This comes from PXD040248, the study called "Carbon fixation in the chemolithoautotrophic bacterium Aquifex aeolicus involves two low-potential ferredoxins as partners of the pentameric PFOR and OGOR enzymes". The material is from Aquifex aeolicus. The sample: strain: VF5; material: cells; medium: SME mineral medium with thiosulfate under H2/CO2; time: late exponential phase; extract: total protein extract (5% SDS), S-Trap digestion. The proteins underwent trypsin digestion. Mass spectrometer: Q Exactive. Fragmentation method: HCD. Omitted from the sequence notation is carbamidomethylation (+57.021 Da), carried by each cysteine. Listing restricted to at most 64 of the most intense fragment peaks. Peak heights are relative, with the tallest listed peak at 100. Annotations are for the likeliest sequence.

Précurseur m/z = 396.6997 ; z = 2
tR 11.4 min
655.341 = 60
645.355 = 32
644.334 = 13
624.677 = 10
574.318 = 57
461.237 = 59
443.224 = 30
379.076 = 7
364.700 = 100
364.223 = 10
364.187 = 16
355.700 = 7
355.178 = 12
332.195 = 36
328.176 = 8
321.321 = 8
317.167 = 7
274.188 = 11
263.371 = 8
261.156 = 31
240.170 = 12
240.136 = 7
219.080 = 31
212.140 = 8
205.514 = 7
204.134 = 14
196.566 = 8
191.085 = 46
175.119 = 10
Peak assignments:
m/z 204.134: y2+ +GK
m/z 261.156: y3+ +G
m/z 332.195: y4+ +A
m/z 461.237: y5+ +E
m/z 574.318: y6+ +I
m/z 645.355: y7+ +A
m/z 219.080: b2+ +M(ox)A
m/z 443.224: y5-H2O+
m/z 191.085: a2+
m/z 364.700: parent-CH4SO++
Proposed peptide: M(ox)AIEAGGK, firm, 99%
Chemical formula: C32H57N9O12S | Calculated monoisotopic mass: 791.3847 Da | Precursor error: +0.1 ppm | Matched intensity: 66% | Bond coverage: 6 of 7 | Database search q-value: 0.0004 | Protein: 3-isopropylmalate dehydratase large subunit (leuC, O67078) | Location: 216-223 | Peptide ends: one end was not made by the enzyme